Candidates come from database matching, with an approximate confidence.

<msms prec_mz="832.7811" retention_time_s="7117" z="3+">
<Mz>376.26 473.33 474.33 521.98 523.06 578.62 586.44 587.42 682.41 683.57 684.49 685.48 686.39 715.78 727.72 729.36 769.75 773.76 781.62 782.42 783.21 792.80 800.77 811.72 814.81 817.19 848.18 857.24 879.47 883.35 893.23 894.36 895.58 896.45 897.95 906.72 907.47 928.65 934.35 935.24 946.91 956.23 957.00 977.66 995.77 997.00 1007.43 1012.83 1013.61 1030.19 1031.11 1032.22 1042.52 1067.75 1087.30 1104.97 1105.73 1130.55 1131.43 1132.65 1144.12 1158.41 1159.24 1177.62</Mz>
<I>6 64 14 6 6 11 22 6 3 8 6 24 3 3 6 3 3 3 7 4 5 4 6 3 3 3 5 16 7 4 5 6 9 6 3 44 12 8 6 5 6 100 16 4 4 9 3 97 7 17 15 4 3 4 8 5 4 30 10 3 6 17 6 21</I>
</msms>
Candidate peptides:
* (+229.16)-DM(+15.99)EDPTPVPNIEEVVLPK(+229.16) (99%)
Monoisotopic mass: 2495.3235 Da
Share of listed intensity explained: 61%
Backbone bonds with an ion: 8 of 17
Protein: SWI/SNF complex subunit SMARCC1 (SMARCC1, Q92922)
Residues: 370-387
Neutral mass: 2495.321 Da
What each peak is:
376.26 → y1
473.33 → y2
474.33 → y2 M+1
578.62 → y8^2
586.44 → y3
587.42 → y3 M+1
685.48 → y4
686.39 → y4 M+1
857.24 → b13^2
895.58 → y6-H2O
896.45 → y6-H2O M+1
906.72 → b14^2
934.35 → b6
956.23 → b15^2
1012.83 → b16^2
1130.55 → b8
1131.43 → b8 M+1

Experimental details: The material is from Homo sapiens. Sample details: fraction: 17. Protease used: trypsin. Tandem mass spectra were obtained on Orbitrap Fusion Lumos by means of CID fragmentation. Fragments were measured at unit resolution, so match them within 0.5 m/z.